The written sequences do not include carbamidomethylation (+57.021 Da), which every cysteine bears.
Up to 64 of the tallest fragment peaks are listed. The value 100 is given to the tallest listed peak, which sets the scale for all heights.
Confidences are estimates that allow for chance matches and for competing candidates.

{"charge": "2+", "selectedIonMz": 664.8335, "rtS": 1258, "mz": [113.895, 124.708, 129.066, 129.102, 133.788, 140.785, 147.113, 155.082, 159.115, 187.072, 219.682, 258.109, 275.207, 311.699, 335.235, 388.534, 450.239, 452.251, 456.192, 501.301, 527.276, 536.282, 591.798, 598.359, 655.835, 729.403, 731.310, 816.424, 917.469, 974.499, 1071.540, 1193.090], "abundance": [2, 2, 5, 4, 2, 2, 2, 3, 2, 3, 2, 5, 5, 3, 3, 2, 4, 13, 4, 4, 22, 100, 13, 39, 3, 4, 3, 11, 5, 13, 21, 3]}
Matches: {"AGEPGTSMPPEKK": 0.99}
PTMs: none
Molecular formula: C56H93N15O20S
Precursor error: +6.2 ppm
Intensity explained: 92%
Protein match: E3 ubiquitin-protein ligase BRE1A (RNF20, Q5VTR2)
Location: 10-22
Measured neutral mass: 1327.652 Da
Residues whose order the peaks leave open: A1-G2, P10-E11
Matched peaks: 147.113 = y1, 275.207 = y2, 501.301 = y4, 598.359 = y5, 729.403 = y6, 816.424 = y7, 917.469 = y8, 974.499 = y9, 1071.540 = y10, 536.282 = y10^2+, 129.066 = b2, 258.109 = b3, 731.310 = b8, 129.102 = y1-H2O, 450.239 = y8-H2O^2+, 527.276 = y10-H2O^2+, 591.798 = y11-H2O^2+, 655.835 = precursor-H2O^2+, 155.082 = internal-PG, 187.072 = internal-GE, 452.251 = internal-PPEK

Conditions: The sample was taken from Homo sapiens. For these spectra the fragmentation method was HCD.